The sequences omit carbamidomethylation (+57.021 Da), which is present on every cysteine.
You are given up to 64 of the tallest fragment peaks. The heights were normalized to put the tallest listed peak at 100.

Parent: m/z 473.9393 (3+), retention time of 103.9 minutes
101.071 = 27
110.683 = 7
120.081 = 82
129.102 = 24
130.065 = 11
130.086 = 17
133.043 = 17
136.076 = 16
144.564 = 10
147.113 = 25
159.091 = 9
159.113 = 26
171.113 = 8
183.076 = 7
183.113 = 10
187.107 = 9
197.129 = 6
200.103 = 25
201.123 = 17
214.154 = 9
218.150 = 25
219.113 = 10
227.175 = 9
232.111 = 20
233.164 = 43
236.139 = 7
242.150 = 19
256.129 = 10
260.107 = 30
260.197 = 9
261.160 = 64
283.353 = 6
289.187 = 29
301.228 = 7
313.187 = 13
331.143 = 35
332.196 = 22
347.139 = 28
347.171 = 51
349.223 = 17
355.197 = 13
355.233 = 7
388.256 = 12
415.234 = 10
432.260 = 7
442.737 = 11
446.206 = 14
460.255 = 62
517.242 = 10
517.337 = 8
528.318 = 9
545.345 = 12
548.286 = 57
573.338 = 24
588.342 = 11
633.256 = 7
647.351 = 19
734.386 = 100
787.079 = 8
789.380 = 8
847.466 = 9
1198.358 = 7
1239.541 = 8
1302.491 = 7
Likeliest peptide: IFAQIISVCVAAK
Probability correct: 99%
Modifications: only the fixed ones | Monoisotopic mass: 1418.7956 Da | Mass error: +0.4 ppm | Share of listed intensity explained: 81% | Observed mass: 1418.796 Da
Peak annotations: 734.386 (y_7), 120.081 (imm F), 261.160 (b_2), 460.255 (b_4), 548.286 (y_5), 347.171 (int(FAQ)), 233.164 (a_2), 331.143 (int(CVA)), 260.107 (int(VC)), 289.187 (y_3), 347.139 (int(SVC)), 101.071 (imm Q), 159.113 (int(SV-CO)), 147.113 (y_1), 218.150 (y_2), 200.103 (int(AQ)), 129.102 (y_1-H2O), 573.338 (b_5), 332.196 (b_3), 232.111 (int(VC-CO)), 647.351 (y_6), 242.150 (int(QI)), 201.123 (y_2-NH3), 130.086 (y_1-NH3), 133.043 (imm C(cam)), 446.206 (int(SVCV)), 313.187 (int(AQI)), 388.256 (y_4), 545.345 (a_5), 219.113 (int(FA)), 415.234 (y_8-H2O++), 847.466 (y_8), 227.175 (int(II)), 187.107 (int(SV)), 214.154 (int(QI-CO)), 171.113 (int(VA)), 355.233 (int(QII)), 432.260 (a_4)

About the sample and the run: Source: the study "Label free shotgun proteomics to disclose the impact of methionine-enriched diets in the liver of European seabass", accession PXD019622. Sample origin: Dicentrarchus labrax. Sample details: material: liver; time: 85 days of feeding. The proteins underwent trypsin digestion. What were the spectra measured on? Q Exactive.